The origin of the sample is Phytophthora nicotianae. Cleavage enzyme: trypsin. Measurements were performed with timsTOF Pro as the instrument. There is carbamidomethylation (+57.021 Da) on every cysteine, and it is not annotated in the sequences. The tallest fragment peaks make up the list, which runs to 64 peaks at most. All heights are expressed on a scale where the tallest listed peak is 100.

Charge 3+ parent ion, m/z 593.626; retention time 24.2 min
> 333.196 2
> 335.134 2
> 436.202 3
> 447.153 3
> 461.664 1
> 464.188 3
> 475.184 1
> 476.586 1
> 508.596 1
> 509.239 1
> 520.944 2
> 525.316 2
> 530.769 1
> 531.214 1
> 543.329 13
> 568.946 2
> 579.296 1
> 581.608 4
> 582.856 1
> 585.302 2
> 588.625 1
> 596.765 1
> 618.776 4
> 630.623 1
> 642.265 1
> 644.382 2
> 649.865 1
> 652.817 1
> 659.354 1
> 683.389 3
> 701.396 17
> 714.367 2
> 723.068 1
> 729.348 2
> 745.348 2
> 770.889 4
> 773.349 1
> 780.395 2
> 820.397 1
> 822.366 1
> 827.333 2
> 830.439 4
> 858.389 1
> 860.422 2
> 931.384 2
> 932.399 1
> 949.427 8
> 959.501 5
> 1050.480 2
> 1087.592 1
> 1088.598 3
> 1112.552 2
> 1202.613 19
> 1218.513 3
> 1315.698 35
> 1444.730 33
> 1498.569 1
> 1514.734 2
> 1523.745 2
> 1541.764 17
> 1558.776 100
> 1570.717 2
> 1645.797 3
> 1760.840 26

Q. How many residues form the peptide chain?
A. Its length is 15 residues.

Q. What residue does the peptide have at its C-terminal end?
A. Lysine (K).

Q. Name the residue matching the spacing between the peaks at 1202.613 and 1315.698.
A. The distance between the peaks is 113.085, which fits the residue mass of leucine or isoleucine (L/I), 113.084.

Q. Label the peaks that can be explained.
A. 333.196 is y2 | 335.134 is b3 | 447.153 is b4-NH3 | 464.188 is b4 | 543.329 is y4 | 618.776 is b11^2 | 644.382 is y5 | 683.389 is y6-H2O | 701.396 is y6 | 714.367 is y12-NH3^2 | 770.889 is y13-H2O^2 | 820.397 is b7 | 830.439 is y7 | 932.399 is b8-NH3 | 949.427 is b8 | 959.501 is y8 | 1087.592 is y9 | 1202.613 is y10 | 1218.513 is b11-H2O | 1315.698 is y11 | 1444.730 is y12 | 1541.764 is y13-NH3 | 1558.776 is y13

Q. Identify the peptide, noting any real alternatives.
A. {"GYNELDKEEGTPLWK": "99%"}

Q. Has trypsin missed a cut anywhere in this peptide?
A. Uncut after K7; total 1.

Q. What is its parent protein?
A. P-type Ca(2+) transporter (L917_13045, W2KRL9), residues 41 to 55 (shared; other genes: 3).

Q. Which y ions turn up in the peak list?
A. y2, y4, y5, y6, y7, y8, y9, y10, y11, y12 and y13.

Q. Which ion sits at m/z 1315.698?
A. The identity of the m/z 1315.698 peak is y11: the last 11 residues (LDKEEGTPLWK), charge 1+.